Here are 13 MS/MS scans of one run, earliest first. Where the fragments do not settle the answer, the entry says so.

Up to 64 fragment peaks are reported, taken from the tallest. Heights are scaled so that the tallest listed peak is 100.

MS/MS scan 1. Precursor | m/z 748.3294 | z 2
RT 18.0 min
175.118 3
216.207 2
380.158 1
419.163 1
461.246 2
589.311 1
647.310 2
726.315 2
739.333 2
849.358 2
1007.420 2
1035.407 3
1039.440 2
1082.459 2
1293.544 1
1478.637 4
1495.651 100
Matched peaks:
- y1, 175.118
- y4, 461.246
- y6, 647.310
- b11, 1035.407
- b5-NH3, 380.158
- a11, 1007.420
- p, 1495.651
Likeliest peptide: GGPGQPGFEGEQGTR and a sodium ion in place of a proton (+21.982 Da), position not fixed by the fragments [tentative, 40%]

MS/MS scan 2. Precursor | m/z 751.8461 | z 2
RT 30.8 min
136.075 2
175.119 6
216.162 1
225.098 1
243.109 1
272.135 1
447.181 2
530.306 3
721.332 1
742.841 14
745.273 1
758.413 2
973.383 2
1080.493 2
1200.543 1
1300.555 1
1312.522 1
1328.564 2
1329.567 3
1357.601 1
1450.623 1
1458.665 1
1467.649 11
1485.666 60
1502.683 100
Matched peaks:
- y1, 175.119
- y5, 530.306
- y7, 758.413
- b2, 243.109
- b6, 745.273
- b8, 973.383
- b12, 1328.564
- y2-NH3, 272.135
- y10-NH3, 1080.493
- y12-NH3, 1357.601
- b2-H2O, 225.098
- p-H2O²⁺, 742.841
- p, 1502.683
- imm. Y, 136.075
- b12 iso1, 1329.567
Likeliest peptide: QNYSTEVEAAVNR plus a sodium ion in place of a proton (+21.982 Da), site not determined [tentative, 40%]

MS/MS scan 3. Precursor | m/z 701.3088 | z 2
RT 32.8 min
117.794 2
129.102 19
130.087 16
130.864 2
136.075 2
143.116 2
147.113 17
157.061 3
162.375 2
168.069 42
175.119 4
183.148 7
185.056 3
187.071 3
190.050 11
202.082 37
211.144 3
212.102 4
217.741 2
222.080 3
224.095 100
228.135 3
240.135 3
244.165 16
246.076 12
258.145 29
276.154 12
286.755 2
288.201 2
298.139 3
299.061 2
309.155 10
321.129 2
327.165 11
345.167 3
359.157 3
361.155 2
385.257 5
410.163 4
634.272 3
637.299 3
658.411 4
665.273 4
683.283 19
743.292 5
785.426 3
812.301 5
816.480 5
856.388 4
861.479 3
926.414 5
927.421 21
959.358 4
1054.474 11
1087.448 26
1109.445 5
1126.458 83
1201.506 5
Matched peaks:
- y1, 147.113
- y2, 276.154
- y6, 743.292
- y7, 856.388
- y8, 927.421
- y9, 1087.448
- b2, 202.082
- b10, 1126.458
- y1-H2O, 129.102
- y1-NH3, 130.087
- y2-H2O, 258.145
- b2-NH3, 185.056
- b3-NH3, 298.139
- b10-NH3, 1109.445
- NL internal, 228.135
Likeliest peptide: SNLC[Carbamidomethyl]ALC[Carbamidomethyl]IGDEK plus a sodium ion in place of a proton (+21.982 Da), site not determined [fairly confident, 90%]
Source protein: Lactotransferrin (Ltf, P08071) | Residues: 517-528

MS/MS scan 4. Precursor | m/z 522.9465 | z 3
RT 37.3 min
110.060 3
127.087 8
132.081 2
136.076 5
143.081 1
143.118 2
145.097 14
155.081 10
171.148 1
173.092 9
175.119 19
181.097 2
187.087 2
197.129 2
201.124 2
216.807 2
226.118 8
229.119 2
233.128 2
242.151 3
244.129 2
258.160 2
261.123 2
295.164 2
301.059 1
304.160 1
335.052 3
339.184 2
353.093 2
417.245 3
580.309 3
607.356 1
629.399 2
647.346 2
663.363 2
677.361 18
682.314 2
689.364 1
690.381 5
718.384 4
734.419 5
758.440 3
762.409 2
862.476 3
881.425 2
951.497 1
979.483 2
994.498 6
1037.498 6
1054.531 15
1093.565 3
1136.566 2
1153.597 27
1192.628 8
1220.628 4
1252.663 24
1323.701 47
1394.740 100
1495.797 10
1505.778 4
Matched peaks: none made
Likeliest peptide: unidentified

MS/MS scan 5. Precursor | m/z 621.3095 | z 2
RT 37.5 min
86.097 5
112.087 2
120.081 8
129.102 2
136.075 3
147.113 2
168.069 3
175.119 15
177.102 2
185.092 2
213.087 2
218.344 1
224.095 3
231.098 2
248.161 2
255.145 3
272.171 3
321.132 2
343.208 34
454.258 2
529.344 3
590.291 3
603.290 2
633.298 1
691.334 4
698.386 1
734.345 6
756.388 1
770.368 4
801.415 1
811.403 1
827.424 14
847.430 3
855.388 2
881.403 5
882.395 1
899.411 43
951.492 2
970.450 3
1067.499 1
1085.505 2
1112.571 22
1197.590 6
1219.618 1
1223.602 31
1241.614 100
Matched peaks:
- y1, 175.119
- y2, 272.171
- y3, 343.208
- y10, 1112.571
- b2, 231.098
- b8, 899.411
- b9, 970.450
- b10, 1067.499
- y2-NH3, 255.145
- y6-NH3, 633.298
- y7-NH3, 734.345
- y8-NH3, 847.430
- b2-H2O, 213.087
- b8-H2O, 881.403
- p, 1241.614
- imm. L/I, 86.097
- imm. R-NH3, 112.087
- imm. F, 120.081
Likeliest peptide: ETFITGLDAPR with a sodium ion in place of a proton (+21.982 Da) (unlocalised) [fairly confident, 90%]
Source protein: Tenascin (Tnc, Q80YX1) | Residues: 887-897

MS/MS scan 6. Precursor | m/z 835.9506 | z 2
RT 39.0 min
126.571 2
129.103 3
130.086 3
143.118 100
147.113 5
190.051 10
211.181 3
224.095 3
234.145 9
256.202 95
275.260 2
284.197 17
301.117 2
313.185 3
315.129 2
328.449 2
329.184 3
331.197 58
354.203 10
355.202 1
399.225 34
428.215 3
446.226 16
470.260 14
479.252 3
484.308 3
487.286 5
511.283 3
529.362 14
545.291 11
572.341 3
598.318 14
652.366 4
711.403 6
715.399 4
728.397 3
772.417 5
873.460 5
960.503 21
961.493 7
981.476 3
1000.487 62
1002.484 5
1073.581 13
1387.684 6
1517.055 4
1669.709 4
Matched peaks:
- y1, 147.113
- y2, 234.145
- y3, 331.197
- y4, 446.226
- y5, 545.291
- y7, 715.399
- y8, 772.417
- y9, 873.460
- y10, 960.503
- y11, 1073.581
- b2, 284.197
- b3, 399.225
- b4, 470.260
- b5, 598.318
- b6, 711.403
- y1-H2O, 129.103
- y1-NH3, 130.086
- y3-H2O, 313.185
- y4-H2O, 428.215
- a1, 143.118
- a2, 256.202
- DAQ internal, 315.129
- QLS internal, 329.184
Likeliest peptide: [Carbamidomethyl]-LLDAQLSTGGIVDPSK [leaning, 75%]

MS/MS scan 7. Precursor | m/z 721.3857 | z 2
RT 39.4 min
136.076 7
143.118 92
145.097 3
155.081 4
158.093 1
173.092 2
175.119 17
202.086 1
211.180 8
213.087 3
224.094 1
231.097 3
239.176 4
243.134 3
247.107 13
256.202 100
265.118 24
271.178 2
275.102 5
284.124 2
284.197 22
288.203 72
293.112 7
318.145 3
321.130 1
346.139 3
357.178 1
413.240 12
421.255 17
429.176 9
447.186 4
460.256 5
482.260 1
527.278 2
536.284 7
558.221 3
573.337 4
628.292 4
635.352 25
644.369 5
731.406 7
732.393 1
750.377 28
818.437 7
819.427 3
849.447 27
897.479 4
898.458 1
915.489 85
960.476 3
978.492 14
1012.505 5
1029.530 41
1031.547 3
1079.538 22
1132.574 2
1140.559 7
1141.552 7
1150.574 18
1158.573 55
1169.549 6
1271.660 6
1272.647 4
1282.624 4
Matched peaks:
- y1, 175.119
- y2, 288.203
- y4, 460.256
- y5, 573.337
- y6, 644.369
- y7, 731.406
- y8, 818.437
- y9, 915.489
- y10, 1029.530
- y11, 1158.573
- y12, 1271.660
- b2, 284.197
- b3, 413.240
- b4, 527.278
- y1-NH3, 158.093
- y2-NH3, 271.178
- y9-H2O, 897.479
- y9-NH3, 898.458
- y10-NH3, 1012.505
- y11-H2O, 1140.559
- y11-NH3, 1141.552
- a1, 143.118
- a2, 256.202
- LE internal, 243.134
- LEN internal, 357.178
Likeliest peptide: [Carbamidomethyl]-LLENPSSALGDIR [leaning, 80%]

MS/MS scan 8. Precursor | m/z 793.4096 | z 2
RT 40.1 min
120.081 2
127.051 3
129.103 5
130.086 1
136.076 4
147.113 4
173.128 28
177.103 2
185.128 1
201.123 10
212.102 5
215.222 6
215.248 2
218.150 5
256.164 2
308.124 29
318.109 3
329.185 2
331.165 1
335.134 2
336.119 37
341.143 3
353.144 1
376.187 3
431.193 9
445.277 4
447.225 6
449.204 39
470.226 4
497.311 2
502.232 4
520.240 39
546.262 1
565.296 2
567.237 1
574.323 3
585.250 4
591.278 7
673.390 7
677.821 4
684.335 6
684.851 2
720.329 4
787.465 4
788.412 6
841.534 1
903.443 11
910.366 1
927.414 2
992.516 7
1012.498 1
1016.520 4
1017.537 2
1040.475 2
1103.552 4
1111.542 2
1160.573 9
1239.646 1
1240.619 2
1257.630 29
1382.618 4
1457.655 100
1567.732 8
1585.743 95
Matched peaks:
- y1, 147.113
- y2, 218.150
- y4, 445.277
- y5, 574.323
- y6, 673.390
- y7, 788.412
- y8, 903.443
- y9, 1016.520
- y10, 1103.552
- y11, 1160.573
- y12, 1257.630
- b2, 201.123
- b3, 329.185
- b10, 1012.498
- y1-H2O, 129.103
- y1-NH3, 130.086
- y12-NH3, 1240.619
- y13-H2O²⁺, 684.335
- a2, 173.128
- PGSLD internal, 470.226
- PGSLDD internal, 585.250
Likeliest peptide: SLQPGSLDDVENLAK [confident, 99%]
Source protein: Chondroadherin (Chad, O55226) | Residues: 184-198 | Order not shown by the fragments: S1-L2, N12-L13

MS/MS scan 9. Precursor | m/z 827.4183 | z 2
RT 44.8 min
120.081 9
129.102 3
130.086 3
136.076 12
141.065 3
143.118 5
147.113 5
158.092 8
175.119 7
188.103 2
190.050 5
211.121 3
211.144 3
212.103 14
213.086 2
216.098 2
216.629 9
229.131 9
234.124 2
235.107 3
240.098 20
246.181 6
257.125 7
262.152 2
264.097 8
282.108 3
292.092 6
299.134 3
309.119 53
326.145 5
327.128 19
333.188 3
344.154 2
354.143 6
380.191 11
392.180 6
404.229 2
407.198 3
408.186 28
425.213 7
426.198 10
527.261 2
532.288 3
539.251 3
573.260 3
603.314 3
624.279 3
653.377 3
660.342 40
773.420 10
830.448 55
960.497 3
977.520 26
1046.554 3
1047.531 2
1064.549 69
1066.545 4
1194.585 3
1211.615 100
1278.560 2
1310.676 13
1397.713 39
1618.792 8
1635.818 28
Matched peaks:
- y1, 175.119
- y2, 262.152
- y3, 333.188
- y4, 404.229
- y5, 532.288
- y6, 603.314
- y7, 660.342
- y8, 773.420
- y9, 830.448
- y10, 977.520
- y11, 1064.549
- y12, 1211.615
- y13, 1310.676
- y14, 1397.713
- b2, 257.125
- b3, 344.154
- y10-NH3, 960.497
- y11-H2O, 1046.554
- y11-NH3, 1047.531
- y12-NH3, 1194.585
- b2-NH3, 240.098
- b3-H2O, 326.145
- b3-NH3, 327.128
- b4-H2O, 425.213
- b4-NH3, 426.198
- b5-NH3, 573.260
- a1, 158.092
- a2, 229.131
- FS internal, 235.107
- imm. F, 120.081
Likeliest peptide: [Carbamidomethyl]-QASVFSFGLGAQAASR [doubtful, 35%]

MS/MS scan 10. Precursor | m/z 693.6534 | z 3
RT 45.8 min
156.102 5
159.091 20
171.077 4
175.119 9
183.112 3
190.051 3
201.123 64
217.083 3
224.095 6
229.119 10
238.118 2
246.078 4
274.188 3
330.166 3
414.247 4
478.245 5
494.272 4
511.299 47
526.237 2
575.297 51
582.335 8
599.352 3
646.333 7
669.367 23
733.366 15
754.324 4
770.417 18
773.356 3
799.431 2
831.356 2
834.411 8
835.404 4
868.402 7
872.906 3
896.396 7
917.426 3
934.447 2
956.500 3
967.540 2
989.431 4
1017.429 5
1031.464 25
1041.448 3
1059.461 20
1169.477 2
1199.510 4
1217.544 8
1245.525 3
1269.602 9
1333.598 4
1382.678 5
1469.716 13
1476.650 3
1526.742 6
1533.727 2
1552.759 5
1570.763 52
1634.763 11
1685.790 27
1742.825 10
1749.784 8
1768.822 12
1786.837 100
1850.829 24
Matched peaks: none made
Likeliest peptide: unassigned

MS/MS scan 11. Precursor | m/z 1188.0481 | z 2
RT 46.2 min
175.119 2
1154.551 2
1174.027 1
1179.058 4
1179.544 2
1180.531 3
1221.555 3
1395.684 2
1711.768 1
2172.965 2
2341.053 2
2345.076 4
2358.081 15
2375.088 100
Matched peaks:
- y1, 175.119
- y11, 1221.555
- b11, 1154.551
- y16-NH3, 1711.768
- p-H2O²⁺, 1179.058
- p-NH3²⁺, 1179.544
- p, 2375.088
Likeliest peptide: NFASVQGVSLESGSFPSYSAYR, carrying a sodium ion in place of a proton (+21.982 Da) at an undetermined site [tentative, 40%]

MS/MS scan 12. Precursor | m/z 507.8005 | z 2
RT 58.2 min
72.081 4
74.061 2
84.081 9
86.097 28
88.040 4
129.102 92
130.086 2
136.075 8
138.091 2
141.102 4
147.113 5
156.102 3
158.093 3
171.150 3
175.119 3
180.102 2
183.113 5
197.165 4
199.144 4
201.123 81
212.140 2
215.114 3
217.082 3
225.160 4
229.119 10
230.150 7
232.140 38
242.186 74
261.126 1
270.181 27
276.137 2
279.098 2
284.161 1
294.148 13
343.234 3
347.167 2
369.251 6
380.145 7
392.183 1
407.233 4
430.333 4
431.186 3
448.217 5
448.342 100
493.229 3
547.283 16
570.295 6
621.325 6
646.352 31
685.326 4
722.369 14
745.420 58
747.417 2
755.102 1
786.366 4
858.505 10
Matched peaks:
- y1, 175.119
- y2, 232.140
- y3, 347.167
- y4, 448.217
- y5, 547.283
- y6, 646.352
- y7, 745.420
- y8, 858.505
- b2, 270.181
- b3, 369.251
- y1-NH3, 158.093
- y2-NH3, 215.114
- y4-NH3, 431.186
- a1, 129.102
- a2, 242.186
- VV-CO internal, 171.150
- VT-H2O internal, 183.113
- VV internal, 199.144
- VT internal, 201.123
- TD internal, 217.082
- imm. V, 72.081
- imm. T, 74.061
- imm. L/I, 86.097
- imm. D, 88.040
Likeliest peptide: [Carbamidomethyl]-VLVVVTDGR [fairly confident, 85%]
Source protein: Collagen alpha-1(XII) chain (Col12a1, Q60847) | Residues: 2430-2438 | Order not shown by the fragments: none

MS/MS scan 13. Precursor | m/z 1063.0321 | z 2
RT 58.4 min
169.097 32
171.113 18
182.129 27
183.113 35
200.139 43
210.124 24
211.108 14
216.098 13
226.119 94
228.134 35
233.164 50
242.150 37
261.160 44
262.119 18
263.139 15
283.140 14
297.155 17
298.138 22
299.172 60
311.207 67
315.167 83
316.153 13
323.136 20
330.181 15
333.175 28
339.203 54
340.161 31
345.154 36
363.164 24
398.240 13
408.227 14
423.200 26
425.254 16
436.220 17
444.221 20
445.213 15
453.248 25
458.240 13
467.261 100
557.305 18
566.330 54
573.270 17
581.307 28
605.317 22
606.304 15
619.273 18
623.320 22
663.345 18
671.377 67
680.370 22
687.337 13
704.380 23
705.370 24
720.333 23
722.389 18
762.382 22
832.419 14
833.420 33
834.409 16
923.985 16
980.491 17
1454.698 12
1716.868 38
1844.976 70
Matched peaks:
- y3, 333.175
- y7, 671.377
- b2, 261.160
- b3, 408.227
- b5, 623.320
- b6, 722.389
- b13, 1454.698
- y3-H2O, 315.167
- y3-NH3, 316.153
- b5-H2O, 605.317
- b5-NH3, 606.304
- b6-H2O, 704.380
- b6-NH3, 705.370
- b7-NH3, 762.382
- b8-NH3, 833.420
- b9-NH3, 980.491
- a2, 233.164
- PAG internal, 226.119
- VGA internal, 228.134
- AGI internal, 242.150
- NPA internal, 283.140
- GIQ internal, 299.172
- PAGI internal, 339.203
- NPAG internal, 340.161
- FNT-H2O internal, 345.154
- FNT internal, 363.164
- GIQV internal, 398.240
- PAGIQ internal, 467.261
- PAGIQV internal, 566.330
Likeliest peptide: FIFNTVGAFDEVNPAGIQVS [fairly confident, 90%]
Source protein: Collagen alpha-1(XII) chain (Col12a1, Q60847) | Residues: 2347-2366 | Order not shown by the fragments: F1-I2, N4-T5, G7-N13, P14-I17, Q18-S20

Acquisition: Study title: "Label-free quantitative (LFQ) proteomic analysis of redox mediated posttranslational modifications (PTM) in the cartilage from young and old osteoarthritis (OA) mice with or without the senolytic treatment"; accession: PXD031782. The sample was prepared from Mus musculus. The sample: strain: C57BL/6; material: knee joint cartilage; health: osteoarthritis (anterior cruciate ligament transection). Proteins were subjected to digestion with trypsin. Measured on Q Exactive HF.